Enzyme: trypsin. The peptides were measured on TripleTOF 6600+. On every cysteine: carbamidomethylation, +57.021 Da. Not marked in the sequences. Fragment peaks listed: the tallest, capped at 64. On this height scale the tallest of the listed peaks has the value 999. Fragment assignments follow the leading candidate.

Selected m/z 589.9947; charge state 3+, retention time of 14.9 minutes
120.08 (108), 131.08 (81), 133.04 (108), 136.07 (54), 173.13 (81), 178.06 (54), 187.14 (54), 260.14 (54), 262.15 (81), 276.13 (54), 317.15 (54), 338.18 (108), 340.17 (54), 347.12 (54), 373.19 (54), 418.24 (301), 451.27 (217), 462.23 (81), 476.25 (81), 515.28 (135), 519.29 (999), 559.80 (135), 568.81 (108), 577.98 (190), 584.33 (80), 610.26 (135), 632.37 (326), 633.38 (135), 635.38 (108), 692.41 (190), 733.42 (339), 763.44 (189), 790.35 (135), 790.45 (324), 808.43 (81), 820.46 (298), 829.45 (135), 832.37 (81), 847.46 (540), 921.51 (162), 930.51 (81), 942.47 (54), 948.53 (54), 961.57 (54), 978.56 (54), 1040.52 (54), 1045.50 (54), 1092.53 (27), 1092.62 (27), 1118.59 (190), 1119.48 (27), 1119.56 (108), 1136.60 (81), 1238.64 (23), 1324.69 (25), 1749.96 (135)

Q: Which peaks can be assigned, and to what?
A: {"y2 +SR": 262.15, "y4 +GV": 418.24, "y5 +T": 519.29, "y5 2+": 260.14, "y6 +I": 632.37, "y7 +T": 733.42, "y8 +G": 790.45, "y9 +G": 847.46, "b3 +VTH": 338.18, "b4 +L": 451.27, "b6 +IA": 635.38, "b7 +G": 692.41, "b8 +A": 763.44, "b9 +G": 820.46, "b10 +T": 921.51, "b13 +GGT": 1136.60, "b13 2+": 568.81, "y9-H2O": 829.45, "y10-H2O": 930.51, "b13-H2O": 1118.59, "b13-H2O 2+": 559.80, "a2": 173.13, "precursor-NH3 3+": 584.33}

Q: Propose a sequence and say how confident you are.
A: VTHLIAGAGTGGTITGVSR
Confidence in the match: 0.99